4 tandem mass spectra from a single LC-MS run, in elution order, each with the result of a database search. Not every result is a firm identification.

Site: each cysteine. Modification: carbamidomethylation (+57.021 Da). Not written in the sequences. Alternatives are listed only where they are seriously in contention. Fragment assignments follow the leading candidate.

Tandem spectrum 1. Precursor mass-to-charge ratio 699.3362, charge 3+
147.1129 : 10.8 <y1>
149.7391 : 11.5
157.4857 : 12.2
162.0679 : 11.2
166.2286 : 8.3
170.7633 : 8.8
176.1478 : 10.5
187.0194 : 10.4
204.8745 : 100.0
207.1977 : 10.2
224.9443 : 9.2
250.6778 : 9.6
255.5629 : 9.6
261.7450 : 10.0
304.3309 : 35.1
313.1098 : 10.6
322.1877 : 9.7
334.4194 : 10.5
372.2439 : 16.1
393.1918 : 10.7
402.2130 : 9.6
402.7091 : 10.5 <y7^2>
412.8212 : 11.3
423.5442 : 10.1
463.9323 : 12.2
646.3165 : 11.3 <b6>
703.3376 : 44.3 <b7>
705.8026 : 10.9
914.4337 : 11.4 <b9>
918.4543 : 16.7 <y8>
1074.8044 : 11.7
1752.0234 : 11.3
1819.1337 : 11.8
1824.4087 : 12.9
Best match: RETTGTGPNTYNENETIAK (0.90)
Bond coverage: 6 of 18

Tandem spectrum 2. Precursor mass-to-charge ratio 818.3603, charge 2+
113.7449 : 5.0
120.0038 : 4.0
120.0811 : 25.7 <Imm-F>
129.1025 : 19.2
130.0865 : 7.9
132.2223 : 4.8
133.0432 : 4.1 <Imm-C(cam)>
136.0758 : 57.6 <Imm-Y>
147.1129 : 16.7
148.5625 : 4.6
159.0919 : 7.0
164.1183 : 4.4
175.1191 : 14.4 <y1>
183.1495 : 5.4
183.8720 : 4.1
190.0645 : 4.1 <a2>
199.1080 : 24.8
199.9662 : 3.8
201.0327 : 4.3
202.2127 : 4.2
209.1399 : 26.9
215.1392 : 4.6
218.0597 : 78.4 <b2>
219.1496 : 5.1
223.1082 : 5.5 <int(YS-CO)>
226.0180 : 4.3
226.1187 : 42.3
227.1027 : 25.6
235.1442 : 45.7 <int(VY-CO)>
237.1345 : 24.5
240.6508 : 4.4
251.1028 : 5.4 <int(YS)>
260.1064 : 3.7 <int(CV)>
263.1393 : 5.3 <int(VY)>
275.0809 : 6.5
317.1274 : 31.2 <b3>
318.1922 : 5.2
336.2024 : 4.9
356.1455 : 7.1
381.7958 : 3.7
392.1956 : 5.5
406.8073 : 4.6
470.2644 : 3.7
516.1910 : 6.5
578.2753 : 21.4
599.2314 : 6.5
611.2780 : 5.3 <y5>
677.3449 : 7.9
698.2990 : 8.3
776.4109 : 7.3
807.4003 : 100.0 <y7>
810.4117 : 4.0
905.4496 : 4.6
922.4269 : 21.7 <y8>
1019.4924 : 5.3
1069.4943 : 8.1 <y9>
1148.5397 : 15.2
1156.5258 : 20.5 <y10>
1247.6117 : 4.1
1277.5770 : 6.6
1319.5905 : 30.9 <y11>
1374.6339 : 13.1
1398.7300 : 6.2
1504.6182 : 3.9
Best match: GCVYSFDPVGSYER (0.99)
Bond coverage: 8 of 13

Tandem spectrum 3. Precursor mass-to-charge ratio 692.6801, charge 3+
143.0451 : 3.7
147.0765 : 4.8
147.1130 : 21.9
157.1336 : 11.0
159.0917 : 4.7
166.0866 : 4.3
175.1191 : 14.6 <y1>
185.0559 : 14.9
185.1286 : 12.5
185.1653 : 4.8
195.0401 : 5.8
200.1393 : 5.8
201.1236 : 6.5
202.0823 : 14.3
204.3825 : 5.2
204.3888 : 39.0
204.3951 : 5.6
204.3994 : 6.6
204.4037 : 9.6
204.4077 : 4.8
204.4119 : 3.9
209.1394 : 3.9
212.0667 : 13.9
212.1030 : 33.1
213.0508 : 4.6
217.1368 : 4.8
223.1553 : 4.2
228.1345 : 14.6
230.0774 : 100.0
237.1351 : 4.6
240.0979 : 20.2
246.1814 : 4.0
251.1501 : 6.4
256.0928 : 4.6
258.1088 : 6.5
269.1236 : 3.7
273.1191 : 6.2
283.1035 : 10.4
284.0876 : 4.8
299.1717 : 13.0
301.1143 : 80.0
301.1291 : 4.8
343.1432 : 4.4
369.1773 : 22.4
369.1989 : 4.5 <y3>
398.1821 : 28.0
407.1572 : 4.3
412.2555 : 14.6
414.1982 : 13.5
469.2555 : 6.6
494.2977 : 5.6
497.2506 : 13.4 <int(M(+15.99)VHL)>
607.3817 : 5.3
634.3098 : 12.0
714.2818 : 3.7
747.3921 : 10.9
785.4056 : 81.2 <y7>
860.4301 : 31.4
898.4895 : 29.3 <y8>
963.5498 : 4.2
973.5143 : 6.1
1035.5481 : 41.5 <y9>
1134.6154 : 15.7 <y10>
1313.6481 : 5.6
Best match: NHATNVGTM(+15.99)VHLPVGYHGR (0.65)

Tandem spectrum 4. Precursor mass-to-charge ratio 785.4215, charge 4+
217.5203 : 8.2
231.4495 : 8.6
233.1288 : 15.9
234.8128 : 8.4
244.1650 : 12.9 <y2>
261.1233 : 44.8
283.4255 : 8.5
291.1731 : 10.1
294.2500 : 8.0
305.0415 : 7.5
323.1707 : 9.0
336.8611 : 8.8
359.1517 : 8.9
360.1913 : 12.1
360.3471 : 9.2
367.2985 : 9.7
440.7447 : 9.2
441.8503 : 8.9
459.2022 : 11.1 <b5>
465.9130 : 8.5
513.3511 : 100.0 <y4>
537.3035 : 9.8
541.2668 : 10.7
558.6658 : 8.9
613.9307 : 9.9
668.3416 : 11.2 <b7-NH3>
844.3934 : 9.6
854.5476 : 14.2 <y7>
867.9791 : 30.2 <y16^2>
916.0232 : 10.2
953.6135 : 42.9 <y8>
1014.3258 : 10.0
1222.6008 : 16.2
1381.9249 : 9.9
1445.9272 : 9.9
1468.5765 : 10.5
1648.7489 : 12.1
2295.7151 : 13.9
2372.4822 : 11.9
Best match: AMANALLEAGYSLVSGGTDNHLVLLDLRPK (0.60)

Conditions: Proteins were proteolysed with trypsin. The data come from Q Exactive.